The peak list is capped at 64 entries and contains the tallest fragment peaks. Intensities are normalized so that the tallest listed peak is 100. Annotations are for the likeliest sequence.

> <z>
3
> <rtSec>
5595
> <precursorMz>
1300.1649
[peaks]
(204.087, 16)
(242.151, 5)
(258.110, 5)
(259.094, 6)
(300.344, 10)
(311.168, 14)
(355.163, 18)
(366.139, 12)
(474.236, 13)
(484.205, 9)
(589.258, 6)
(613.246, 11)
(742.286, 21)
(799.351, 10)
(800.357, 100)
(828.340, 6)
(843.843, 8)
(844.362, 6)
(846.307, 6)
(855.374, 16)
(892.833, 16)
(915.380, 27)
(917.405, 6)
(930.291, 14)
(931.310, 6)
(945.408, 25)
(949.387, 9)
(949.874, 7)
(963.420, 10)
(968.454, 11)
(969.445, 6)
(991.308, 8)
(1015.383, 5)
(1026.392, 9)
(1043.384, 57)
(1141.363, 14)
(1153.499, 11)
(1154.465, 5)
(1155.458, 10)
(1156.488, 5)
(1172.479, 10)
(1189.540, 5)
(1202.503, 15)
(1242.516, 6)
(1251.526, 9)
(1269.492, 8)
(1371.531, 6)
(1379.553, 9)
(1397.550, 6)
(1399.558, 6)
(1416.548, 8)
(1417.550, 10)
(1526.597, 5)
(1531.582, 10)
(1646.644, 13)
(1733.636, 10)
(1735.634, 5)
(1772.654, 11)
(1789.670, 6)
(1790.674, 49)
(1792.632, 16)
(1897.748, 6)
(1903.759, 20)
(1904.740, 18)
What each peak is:
y2 311.168
y3 474.236
y4 589.258
y6 800.357
y7 915.380
y9 1172.479
y11 1416.548
y12 1531.582
y14 1733.636
y15 1790.674
y16 1903.759
y20++ 1202.503
y23++ 1379.553
b10 1141.363
y9-H2O 1154.465
y9-NH3 1155.458
y15-H2O 1772.654
b9-H3PO4 930.291
b10-H3PO4 1043.384
b12-H3PO4 1269.492
b13-H3PO4 1397.550
b14-H3PO4 1526.597
b16-H3PO4++ 892.833
b17-H3PO4 1897.748
b17-H3PO4++ 949.387
internal EQ 258.110
internal EE 259.094
internal PEQ 355.163
internal PEQE 484.205
internal PEQEE 613.246
internal PEQEEE 742.286
y11 isotope 1417.550
Rank 1: GSAPHS(ph)ES(ph)DLPEQEEEILGSDDDEQEDPNDYC(cam)K(+4) - low or GS(ph)APHSES(ph)DLPEQEEEILGSDDDEQEDPNDYC(cam)K(+4) - very low or GS(ph)APHS(ph)ESDLPEQEEEILGSDDDEQEDPNDYC(cam)K(+4) - very low
Protein: SRSF protein kinase 1 (SRPK1, Q96SB4); Position in protein: 32-64; Protein's organism: Homo sapiens; Neutral mass: 3897.473 Da

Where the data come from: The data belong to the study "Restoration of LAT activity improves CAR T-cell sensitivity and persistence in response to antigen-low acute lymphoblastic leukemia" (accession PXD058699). Taxon: Homo sapiens. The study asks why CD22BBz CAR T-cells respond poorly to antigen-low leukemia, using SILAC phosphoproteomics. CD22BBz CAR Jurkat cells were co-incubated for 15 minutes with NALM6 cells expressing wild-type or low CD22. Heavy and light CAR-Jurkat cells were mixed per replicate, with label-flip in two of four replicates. Sample details: strain: Jurkat (CD22BBz CAR clone) co-incubated with NALM6; material: cells; time: 15 min co-incubation; extract: phosphopeptides (TiO2 and Fe-NTA enrichment); fraction: high pH fraction 6. Protease: trypsin. Acquisition: HCD on Q Exactive HF-X.